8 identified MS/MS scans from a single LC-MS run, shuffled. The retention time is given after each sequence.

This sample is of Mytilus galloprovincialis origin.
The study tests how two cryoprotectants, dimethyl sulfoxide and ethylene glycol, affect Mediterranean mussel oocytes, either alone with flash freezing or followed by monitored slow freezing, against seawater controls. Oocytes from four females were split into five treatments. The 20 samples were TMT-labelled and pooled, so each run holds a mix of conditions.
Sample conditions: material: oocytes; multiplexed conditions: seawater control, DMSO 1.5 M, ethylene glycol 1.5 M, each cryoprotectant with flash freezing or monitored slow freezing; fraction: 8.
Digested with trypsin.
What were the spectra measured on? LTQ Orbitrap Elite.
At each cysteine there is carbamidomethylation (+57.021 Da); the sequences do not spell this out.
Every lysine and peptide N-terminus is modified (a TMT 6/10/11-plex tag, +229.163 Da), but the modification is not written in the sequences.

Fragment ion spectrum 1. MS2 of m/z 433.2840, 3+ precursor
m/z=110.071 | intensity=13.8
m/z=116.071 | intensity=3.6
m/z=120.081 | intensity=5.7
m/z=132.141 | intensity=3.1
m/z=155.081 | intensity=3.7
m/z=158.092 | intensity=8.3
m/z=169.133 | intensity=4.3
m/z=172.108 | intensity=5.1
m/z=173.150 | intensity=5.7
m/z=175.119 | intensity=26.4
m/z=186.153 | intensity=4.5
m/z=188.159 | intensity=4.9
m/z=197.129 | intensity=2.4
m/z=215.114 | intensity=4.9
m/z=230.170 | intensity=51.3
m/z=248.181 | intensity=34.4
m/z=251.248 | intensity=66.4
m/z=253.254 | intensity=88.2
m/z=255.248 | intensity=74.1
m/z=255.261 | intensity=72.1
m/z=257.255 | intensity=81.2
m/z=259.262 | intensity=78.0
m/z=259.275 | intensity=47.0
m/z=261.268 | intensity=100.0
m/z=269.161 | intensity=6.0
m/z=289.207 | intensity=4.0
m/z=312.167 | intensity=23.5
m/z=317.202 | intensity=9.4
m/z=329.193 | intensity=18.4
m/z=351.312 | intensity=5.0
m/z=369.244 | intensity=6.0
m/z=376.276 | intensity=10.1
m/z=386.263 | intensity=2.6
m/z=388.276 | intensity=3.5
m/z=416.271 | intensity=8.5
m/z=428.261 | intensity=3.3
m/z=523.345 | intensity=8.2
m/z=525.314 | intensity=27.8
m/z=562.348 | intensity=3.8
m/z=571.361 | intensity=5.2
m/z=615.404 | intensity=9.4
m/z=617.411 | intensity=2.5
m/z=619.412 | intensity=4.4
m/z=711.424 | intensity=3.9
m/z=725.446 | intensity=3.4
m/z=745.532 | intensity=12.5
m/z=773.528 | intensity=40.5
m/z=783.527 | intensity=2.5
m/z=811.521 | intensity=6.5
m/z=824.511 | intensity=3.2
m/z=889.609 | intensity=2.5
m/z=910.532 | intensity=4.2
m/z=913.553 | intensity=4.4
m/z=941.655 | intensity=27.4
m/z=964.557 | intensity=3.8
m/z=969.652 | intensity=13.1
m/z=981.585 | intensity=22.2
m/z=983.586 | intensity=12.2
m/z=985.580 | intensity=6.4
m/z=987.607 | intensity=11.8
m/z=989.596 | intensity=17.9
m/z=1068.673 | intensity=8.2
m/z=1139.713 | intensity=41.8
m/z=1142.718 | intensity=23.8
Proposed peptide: SVKPVPGR [good]
Fragment annotation: y1 = 175.12 | y3 = 329.19 | y4 = 428.26 | y5 = 525.31 | b1 = 317.20 | b2 = 416.27 | b3 = 773.53 | b5 = 969.65 | y1-NH3 = 158.09 | y2-NH3 = 215.11 | y3-NH3 = 312.17 | a1 = 289.21 | a2 = 388.28 | a3 = 745.53 | a5 = 941.66 | tag ion = 230.17
Recorded at 65.5 min

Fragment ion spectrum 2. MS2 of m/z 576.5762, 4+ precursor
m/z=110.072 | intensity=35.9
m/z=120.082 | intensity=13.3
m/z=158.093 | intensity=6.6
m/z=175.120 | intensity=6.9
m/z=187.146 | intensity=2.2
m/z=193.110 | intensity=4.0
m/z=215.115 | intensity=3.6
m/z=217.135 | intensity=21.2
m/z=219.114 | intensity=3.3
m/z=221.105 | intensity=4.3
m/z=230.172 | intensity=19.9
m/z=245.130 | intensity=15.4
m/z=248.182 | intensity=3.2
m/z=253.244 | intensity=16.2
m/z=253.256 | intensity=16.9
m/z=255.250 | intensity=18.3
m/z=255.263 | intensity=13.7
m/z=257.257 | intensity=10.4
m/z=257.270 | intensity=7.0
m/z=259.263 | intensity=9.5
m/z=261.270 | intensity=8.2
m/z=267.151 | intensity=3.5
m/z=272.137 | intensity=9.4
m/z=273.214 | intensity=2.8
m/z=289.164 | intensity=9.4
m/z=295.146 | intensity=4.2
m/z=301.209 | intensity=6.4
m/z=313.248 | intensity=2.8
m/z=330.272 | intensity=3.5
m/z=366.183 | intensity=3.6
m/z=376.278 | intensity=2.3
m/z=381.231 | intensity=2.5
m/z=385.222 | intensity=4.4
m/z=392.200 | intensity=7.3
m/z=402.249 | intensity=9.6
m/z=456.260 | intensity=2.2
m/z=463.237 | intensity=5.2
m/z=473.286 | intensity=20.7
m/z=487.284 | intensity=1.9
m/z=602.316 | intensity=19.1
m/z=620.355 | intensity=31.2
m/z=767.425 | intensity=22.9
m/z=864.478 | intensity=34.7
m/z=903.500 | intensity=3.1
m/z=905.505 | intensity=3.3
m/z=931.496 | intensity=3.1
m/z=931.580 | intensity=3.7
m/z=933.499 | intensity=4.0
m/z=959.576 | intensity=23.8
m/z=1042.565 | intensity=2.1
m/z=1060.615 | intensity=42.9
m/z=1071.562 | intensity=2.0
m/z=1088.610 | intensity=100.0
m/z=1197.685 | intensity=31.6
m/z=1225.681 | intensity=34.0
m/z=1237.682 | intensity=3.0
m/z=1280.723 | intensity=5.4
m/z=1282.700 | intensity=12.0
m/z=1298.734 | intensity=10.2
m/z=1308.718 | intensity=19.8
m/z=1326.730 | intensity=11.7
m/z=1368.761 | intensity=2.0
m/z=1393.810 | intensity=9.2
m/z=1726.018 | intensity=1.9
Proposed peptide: AWDKEHTLPFFALGGR [firm]
Fragment annotation: y1 = 175.12 | y3 = 289.16 | y4 = 402.25 | y5 = 473.29 | y6 = 620.36 | y7 = 767.43 | y8 = 864.48 | b1 = 301.21 | b3 = 602.32 | b4 = 959.58 | b5 = 1088.61 | b6 = 1225.68 | b7 = 1326.73 | y1-NH3 = 158.09 | y2-NH3 = 215.12 | y3-NH3 = 272.14 | y4-NH3 = 385.22 | y5-NH3 = 456.26 | b7-H2O = 1308.72 | a1 = 273.21 | a4 = 931.58 | a6 = 1197.69 | a7 = 1298.73 | PF-CO internal = 217.14 | FA internal = 219.11 | PF internal = 245.13 | FF-CO internal = 267.15 | FF internal = 295.15 | FFA internal = 366.18 | PFF internal = 392.20 | PFFA internal = 463.24 | H immonium = 110.07 | F immonium = 120.08 | tag ion = 230.17
Recorded at 140.4 min

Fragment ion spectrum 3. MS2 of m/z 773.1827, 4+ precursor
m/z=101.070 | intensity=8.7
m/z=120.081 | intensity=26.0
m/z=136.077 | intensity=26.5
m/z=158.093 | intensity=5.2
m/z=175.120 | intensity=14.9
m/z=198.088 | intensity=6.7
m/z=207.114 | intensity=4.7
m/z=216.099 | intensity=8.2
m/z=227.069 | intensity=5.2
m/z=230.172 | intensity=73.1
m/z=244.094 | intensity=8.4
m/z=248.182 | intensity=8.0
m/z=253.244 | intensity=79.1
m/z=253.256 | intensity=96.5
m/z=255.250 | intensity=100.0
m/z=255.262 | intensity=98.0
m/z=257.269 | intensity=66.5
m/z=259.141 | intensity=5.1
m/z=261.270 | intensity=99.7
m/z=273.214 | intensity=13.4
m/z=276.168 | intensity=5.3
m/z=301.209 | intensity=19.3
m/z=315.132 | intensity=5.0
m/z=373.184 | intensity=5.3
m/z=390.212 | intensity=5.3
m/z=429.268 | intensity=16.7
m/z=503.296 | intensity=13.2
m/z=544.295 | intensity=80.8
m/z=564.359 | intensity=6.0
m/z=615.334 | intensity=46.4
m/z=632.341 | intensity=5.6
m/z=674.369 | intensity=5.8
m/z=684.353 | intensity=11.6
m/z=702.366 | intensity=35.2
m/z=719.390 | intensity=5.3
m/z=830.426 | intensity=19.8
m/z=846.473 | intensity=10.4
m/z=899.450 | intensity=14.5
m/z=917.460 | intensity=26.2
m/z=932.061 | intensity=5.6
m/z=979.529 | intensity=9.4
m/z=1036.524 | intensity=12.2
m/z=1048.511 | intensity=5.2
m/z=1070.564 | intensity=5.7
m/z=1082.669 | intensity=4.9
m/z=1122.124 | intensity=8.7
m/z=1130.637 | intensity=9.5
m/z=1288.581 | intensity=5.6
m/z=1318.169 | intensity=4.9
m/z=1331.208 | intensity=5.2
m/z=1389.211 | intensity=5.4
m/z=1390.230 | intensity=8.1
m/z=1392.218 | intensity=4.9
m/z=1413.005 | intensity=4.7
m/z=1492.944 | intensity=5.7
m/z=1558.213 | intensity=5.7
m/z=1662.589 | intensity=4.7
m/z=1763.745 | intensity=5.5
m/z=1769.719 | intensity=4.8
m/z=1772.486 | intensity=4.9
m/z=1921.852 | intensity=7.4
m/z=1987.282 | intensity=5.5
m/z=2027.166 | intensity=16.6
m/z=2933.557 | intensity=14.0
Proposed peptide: AQDASQSFYSSQKKTLEINTR [firm]
Fragment annotation: y1 = 175.12 | y2 = 276.17 | y3 = 390.21 | y4 = 503.30 | y5 = 632.34 | y7 = 846.47 | y12 2+ = 932.06 | y15 2+ = 1130.64 | b1 = 301.21 | b2 = 429.27 | b3 = 544.30 | b4 = 615.33 | b5 = 702.37 | b6 = 830.43 | b7 = 917.46 | y1-NH3 = 158.09 | y2-NH3 = 259.14 | y3-NH3 = 373.18 | y15-NH3 2+ = 1122.12 | b5-H2O = 684.35 | b7-H2O = 899.45 | a1 = 273.21 | a5 = 674.37 | QDA internal = 315.13 | Q immonium = 101.07 | F immonium = 120.08 | Y immonium = 136.08 | tag ion = 230.17
Recorded at 101.8 min

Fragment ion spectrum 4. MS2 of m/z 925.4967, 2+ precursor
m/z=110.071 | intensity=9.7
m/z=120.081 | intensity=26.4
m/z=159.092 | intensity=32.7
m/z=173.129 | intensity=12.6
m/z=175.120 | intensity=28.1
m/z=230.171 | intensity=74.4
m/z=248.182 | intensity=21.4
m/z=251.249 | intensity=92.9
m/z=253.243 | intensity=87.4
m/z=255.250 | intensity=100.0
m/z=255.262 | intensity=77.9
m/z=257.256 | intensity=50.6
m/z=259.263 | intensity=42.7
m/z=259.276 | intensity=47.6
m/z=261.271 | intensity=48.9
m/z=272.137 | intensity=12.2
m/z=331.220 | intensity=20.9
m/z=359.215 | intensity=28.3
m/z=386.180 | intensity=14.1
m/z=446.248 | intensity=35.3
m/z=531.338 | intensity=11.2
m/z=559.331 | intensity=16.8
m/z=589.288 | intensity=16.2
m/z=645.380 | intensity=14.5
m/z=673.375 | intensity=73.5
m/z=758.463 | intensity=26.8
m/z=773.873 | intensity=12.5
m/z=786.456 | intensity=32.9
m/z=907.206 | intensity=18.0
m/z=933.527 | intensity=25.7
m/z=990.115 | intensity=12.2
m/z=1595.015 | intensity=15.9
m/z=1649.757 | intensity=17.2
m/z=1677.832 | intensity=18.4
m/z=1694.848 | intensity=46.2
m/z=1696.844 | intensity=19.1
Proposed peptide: ESLNLFQSIWNNR [firm]
Fragment annotation: y1 = 175.12 | y4 = 589.29 | b1 = 359.22 | b2 = 446.25 | b3 = 559.33 | b4 = 673.38 | b5 = 786.46 | b6 = 933.53 | y2-NH3 = 272.14 | y3-NH3 = 386.18 | a1 = 331.22 | a3 = 531.34 | a4 = 645.38 | a5 = 758.46 | F immonium = 120.08 | W immonium = 159.09 | tag ion = 230.17
Recorded at 171.5 min

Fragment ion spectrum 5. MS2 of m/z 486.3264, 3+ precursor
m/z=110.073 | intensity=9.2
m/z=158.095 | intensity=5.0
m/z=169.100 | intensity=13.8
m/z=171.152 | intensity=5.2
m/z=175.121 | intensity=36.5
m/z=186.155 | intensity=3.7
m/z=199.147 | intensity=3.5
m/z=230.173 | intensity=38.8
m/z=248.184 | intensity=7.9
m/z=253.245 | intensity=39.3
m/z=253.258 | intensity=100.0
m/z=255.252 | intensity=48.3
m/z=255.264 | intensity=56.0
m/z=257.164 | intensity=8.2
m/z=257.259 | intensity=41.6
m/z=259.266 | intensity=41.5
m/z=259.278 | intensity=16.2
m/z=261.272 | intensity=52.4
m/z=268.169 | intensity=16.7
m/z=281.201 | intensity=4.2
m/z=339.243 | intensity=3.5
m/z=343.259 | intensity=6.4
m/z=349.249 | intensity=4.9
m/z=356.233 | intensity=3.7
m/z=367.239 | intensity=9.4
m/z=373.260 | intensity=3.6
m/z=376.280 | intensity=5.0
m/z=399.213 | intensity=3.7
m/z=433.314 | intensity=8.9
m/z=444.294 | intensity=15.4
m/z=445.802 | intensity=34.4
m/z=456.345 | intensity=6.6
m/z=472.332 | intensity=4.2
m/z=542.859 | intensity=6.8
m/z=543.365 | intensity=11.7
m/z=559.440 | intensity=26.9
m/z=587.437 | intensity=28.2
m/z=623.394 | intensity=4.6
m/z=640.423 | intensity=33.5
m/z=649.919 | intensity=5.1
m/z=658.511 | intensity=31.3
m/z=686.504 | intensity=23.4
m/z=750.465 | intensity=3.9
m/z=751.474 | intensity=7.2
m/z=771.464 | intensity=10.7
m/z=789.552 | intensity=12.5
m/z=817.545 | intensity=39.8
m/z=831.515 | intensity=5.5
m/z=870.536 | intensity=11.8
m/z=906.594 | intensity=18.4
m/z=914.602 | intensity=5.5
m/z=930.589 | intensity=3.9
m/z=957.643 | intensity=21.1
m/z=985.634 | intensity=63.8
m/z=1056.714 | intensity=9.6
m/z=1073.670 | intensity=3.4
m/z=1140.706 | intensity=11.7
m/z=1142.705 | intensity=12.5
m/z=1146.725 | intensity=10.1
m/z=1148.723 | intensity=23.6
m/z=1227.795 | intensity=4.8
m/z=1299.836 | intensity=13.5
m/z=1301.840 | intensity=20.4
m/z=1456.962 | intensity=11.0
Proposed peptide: KVMPAVVVR [good]
Fragment annotation: y1 = 175.12 | y3 = 373.26 | y4 = 472.33 | y5 = 543.37 | y6 = 640.42 | y7 = 771.46 | y8 = 870.54 | b1 = 587.44 | b2 = 686.50 | b3 = 817.55 | b4 = 914.60 | b5 = 985.63 | b6 2+ = 542.86 | y1-NH3 = 158.10 | y2-NH3 = 257.16 | y3-NH3 = 356.23 | y6-NH3 = 623.39 | a1 = 559.44 | a2 = 658.51 | a3 = 789.55 | a5 = 957.64 | p = 1456.96 | PAV internal = 268.17 | PAVV internal = 367.24 | VMPA internal = 399.21 | tag ion = 230.17
Recorded at 92.3 min

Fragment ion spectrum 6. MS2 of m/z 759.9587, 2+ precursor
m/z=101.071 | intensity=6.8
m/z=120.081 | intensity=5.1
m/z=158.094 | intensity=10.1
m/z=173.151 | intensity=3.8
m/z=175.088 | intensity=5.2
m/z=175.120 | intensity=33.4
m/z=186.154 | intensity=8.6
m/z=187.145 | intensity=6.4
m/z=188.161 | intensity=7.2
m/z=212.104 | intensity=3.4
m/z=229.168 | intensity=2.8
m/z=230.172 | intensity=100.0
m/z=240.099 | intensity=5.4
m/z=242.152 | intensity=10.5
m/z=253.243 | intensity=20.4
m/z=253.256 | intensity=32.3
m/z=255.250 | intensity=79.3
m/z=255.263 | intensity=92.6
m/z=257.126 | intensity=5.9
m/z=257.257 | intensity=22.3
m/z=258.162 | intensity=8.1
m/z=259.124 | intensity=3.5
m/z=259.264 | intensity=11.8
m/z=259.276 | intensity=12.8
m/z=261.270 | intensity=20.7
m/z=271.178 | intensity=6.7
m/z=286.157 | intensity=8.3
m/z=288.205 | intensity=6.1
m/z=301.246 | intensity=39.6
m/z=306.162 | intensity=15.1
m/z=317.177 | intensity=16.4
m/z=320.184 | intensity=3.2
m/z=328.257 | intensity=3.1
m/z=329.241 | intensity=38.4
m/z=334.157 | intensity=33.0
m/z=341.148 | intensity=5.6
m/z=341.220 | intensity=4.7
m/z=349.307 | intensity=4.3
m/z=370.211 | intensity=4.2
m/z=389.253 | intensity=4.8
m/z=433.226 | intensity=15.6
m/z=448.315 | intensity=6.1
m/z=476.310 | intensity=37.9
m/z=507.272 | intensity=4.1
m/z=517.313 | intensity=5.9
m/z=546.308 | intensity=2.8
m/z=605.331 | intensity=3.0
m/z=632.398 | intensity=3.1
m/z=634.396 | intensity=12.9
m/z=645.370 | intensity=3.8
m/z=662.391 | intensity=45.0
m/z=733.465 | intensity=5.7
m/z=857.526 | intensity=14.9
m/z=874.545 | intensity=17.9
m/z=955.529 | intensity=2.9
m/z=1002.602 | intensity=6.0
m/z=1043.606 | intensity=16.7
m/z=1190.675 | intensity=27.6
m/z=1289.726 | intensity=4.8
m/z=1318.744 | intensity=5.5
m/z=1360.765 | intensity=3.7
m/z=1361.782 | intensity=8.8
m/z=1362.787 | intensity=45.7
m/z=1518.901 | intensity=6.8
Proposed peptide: VFWVLQQTLR [firm]
Fragment annotation: y1 = 175.12 | y2 = 288.21 | y3 = 389.25 | y4 = 517.31 | y5 = 645.37 | y7 = 857.53 | y8 = 1043.61 | y9 = 1190.68 | b1 = 329.24 | b2 = 476.31 | b3 = 662.39 | b5 = 874.55 | b6 = 1002.60 | y1-NH3 = 158.09 | y2-NH3 = 271.18 | a1 = 301.25 | a2 = 448.32 | a3 = 634.40 | p = 1518.90 | VLQ internal = 341.22 | LQQ internal = 370.21 | FWV internal = 433.23 | FWVL internal = 546.31 | Q immonium = 101.07 | F immonium = 120.08 | tag ion = 230.17
Recorded at 176.9 min

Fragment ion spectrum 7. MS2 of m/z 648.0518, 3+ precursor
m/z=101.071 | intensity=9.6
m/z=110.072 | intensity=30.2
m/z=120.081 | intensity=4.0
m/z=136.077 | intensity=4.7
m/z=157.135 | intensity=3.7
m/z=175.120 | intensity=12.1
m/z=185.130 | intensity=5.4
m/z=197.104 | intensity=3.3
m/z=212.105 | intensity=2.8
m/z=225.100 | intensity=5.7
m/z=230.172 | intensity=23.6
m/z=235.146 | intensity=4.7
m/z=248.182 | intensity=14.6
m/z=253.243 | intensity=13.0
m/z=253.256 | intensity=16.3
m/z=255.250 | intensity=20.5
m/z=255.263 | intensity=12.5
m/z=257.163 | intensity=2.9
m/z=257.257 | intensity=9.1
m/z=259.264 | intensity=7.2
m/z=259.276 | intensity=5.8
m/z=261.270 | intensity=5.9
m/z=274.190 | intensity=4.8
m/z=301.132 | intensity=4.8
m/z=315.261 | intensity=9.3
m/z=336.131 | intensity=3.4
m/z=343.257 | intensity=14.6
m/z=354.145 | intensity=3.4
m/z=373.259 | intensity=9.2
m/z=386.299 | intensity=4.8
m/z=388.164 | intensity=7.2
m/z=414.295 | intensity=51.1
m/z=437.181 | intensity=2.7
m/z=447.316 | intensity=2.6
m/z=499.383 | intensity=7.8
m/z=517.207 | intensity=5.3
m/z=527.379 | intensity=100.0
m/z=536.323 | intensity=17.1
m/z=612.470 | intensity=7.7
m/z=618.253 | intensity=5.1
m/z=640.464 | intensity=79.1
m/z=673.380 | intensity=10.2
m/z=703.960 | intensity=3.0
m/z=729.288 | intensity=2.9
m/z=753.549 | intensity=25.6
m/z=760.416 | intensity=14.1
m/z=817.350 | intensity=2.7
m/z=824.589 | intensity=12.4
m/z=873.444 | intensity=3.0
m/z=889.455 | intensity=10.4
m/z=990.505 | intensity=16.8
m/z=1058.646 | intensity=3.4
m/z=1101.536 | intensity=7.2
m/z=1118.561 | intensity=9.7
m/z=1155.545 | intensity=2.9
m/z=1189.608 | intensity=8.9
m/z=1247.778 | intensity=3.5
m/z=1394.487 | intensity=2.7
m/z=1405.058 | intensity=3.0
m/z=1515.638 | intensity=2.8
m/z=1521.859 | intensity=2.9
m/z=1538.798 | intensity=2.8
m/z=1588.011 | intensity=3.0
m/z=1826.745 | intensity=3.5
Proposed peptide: LALLLAQTESHYVVR [firm]
Fragment annotation: y1 = 175.12 | y2 = 274.19 | y3 = 373.26 | y4 = 536.32 | y5 = 673.38 | y6 = 760.42 | y7 = 889.46 | y8 = 990.51 | y9 = 1118.56 | y10 = 1189.61 | b1 = 343.26 | b2 = 414.30 | b3 = 527.38 | b4 = 640.46 | b5 = 753.55 | b6 = 824.59 | y2-NH3 = 257.16 | y9-NH3 = 1101.54 | a1 = 315.26 | a2 = 386.30 | a3 = 499.38 | a4 = 612.47 | AL-CO internal = 157.14 | AL internal = 185.13 | SH-CO internal = 197.10 | SH internal = 225.10 | HY internal = 301.13 | ESH-H2O internal = 336.13 | ESH internal = 354.15 | SHY internal = 388.16 | ESHY internal = 517.21 | Q immonium = 101.07 | H immonium = 110.07 | Y immonium = 136.08 | tag ion = 230.17
Recorded at 151.3 min

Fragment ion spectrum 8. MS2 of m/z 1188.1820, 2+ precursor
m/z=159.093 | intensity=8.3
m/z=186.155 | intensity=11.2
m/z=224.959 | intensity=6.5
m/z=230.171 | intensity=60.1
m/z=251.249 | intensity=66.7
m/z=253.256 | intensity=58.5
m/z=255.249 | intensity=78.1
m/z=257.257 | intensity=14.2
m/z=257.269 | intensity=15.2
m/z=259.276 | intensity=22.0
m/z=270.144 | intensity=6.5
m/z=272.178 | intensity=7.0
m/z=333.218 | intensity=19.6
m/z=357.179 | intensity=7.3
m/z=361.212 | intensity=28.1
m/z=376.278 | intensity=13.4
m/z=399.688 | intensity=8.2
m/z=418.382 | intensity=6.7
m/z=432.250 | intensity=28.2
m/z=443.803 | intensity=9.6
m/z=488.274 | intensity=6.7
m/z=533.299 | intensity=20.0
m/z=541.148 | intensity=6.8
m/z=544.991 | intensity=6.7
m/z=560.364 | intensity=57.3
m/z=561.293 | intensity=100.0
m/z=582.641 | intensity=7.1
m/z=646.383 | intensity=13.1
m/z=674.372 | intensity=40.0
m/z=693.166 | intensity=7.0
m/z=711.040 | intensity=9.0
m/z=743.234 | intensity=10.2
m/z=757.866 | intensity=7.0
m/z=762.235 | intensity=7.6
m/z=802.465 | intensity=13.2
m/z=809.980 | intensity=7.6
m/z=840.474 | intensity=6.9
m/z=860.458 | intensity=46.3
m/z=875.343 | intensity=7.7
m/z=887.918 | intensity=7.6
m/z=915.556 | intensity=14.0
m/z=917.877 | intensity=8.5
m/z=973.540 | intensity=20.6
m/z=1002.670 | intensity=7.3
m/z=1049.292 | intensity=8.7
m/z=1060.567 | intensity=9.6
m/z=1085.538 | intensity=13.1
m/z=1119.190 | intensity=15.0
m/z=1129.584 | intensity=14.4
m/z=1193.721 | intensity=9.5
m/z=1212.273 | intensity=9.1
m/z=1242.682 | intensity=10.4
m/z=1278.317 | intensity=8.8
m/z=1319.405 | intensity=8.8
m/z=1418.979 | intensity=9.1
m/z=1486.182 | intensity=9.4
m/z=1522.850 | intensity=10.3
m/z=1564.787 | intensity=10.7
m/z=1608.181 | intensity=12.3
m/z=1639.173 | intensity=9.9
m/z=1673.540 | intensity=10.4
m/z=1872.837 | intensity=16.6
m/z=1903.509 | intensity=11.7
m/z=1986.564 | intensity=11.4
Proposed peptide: MAEIWLSSLSLIQNPSK [firm]
Fragment annotation: y1 = 376.28 | y3 = 560.36 | y5 = 802.47 | y6 = 915.56 | b1 = 361.21 | b2 = 432.25 | b3 = 561.29 | b4 = 674.37 | b5 = 860.46 | b6 = 973.54 | b7 = 1060.57 | b9-H2O = 1242.68 | a1 = 333.22 | a3 = 533.30 | a4 = 646.38 | W immonium = 159.09 | tag ion = 230.17
Recorded at 204.9 min